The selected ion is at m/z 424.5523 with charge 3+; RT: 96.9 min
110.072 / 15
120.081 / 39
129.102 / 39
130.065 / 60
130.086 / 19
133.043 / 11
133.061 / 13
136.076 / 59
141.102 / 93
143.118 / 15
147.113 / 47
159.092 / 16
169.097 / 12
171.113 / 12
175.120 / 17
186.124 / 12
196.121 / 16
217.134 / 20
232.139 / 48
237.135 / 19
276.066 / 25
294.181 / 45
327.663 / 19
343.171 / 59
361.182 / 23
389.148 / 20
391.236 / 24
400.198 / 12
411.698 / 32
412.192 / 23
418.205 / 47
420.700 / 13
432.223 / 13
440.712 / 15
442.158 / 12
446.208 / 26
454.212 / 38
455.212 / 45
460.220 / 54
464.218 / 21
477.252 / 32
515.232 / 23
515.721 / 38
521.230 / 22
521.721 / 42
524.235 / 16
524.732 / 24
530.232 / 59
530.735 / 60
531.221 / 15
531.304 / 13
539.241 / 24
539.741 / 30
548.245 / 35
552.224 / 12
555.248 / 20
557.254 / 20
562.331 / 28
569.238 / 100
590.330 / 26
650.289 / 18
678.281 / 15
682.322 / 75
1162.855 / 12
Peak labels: 147.113 [y1 +K] | 294.181 [y2 +F] | 454.212 [y3 +C(cam)] | 569.238 [y4 +D] | 682.322 [y5 +L] | 590.330 [b5] | 129.102 [y1-H2O] | 130.086 [y1-NH3] | 418.205 [y7-NH3^2] | 460.220 [b4-NH3] | 562.331 [a5] | 389.148 [LDC(cam) internal] | 120.081 [imm. F] | 133.043 [imm. C(cam)] | 136.076 [imm. Y]
Sequence: K(cam)YAGILDC(cam)FK
Estimated confidence: fair
Alternative assignments: (cam)-KYAGILDC(cam)FK [speculative]
The site of the modification is ambiguous.
Protein: ADP,ATP carrier protein 2 (PET9, P18239); Protein's organism: Saccharomyces cerevisiae; Precursor neutral mass: 1270.635 Da

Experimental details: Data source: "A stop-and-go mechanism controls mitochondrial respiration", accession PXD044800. Sampled organism(s): Saccharomyces cerevisiae. Sample conditions: material: mitochondria. Digestion: trypsin. For these measurements the instrument was Orbitrap Exploris 480.